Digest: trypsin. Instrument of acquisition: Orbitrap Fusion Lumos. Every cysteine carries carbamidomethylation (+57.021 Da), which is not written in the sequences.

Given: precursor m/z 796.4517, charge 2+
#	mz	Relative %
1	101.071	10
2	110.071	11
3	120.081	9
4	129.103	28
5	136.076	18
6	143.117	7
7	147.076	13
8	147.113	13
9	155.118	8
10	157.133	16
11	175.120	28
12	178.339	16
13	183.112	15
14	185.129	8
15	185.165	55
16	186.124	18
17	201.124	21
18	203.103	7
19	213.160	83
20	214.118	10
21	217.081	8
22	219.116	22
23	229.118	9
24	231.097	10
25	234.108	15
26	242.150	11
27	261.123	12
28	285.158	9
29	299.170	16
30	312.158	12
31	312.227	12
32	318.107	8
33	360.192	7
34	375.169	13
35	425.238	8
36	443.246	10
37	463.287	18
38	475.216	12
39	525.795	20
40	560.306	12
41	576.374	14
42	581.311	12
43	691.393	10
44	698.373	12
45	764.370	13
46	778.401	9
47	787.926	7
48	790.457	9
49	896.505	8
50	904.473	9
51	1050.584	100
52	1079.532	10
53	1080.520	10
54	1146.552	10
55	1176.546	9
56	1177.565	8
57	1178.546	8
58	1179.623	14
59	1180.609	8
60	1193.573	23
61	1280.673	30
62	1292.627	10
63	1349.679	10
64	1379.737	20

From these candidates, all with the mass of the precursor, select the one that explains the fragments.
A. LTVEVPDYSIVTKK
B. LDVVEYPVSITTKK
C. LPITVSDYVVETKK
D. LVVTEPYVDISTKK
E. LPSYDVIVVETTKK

Chosen: D (LVVTEPYVDISTKK).

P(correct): 99%
Matched peaks:
- 129.103: y1-H2O
- 136.076: imm Y
- 147.113: y1
- 183.112: int VT-H2O
- 185.165: a2
- 201.124: int VT
- 203.103: int TE-CO
- 213.160: b2
- 229.118: int DI
- 231.097: int TE
- 261.123: int PY
- 312.227: b3
- 360.192: int PYV
- 463.287: y4
- 475.216: int PYVD
- 525.795: y9²⁺
- 576.374: y5
- 581.311: y10-H2O²⁺
- 691.393: y6
- 787.926: precursor-NH3²⁺
- 790.457: y7
- 1050.584: y9
- 1179.623: y10
- 1280.673: y11
- 1379.737: y12